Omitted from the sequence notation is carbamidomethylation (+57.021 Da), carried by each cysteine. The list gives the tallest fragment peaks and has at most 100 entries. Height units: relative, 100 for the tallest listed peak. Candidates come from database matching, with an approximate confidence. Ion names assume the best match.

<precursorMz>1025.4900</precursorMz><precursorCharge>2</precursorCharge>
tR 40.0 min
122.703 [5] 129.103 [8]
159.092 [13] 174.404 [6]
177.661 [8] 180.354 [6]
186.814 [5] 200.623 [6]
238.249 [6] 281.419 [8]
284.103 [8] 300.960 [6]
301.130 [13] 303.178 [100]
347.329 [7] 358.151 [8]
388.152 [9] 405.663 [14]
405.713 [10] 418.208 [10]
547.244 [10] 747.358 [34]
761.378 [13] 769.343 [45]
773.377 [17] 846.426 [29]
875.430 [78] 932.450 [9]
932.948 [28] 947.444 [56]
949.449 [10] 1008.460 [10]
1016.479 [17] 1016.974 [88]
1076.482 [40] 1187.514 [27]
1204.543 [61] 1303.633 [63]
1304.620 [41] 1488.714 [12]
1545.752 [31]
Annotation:
y3 +GAR: 303.178
y4 +D: 418.208
y5 +E: 547.244
y7 +TI: 761.378
y9 +GE: 947.444
y10 +E: 1076.482
y11 +Q: 1204.543
y12 +V: 1303.633
y14 +GK: 1488.714
y15 +G: 1545.752
y15++: 773.377
y17++ +GF: 875.430
y18++ +N: 932.450
b2 +WN: 301.130
b3 +G: 358.151
b7: 747.358
b8 +V: 846.426
y11-NH3: 1187.514
b2-NH3: 284.103
parent-H2O++: 1016.479
parent-NH3++: 1016.974
Imm-W: 159.092
Peptide candidates:
* WNGFGGKVQEGETIEDGAR [almost certain]
Modifications: none
Chemical formula: C88H132N26O31
Precursor mass error: +5.0 ppm
Share of listed intensity explained: 76%
From protein: Oxidized purine nucleoside triphosphate hydrolase (NUDT1, P36639)
Precursor neutral mass: 2048.965 Da
Stretches of unproven order: G6-K7, G11-E12, T13-I14, G17-R19

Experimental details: Species sampled: Homo sapiens. Enzyme used for proteolysis: trypsin. Fragmented using HCD.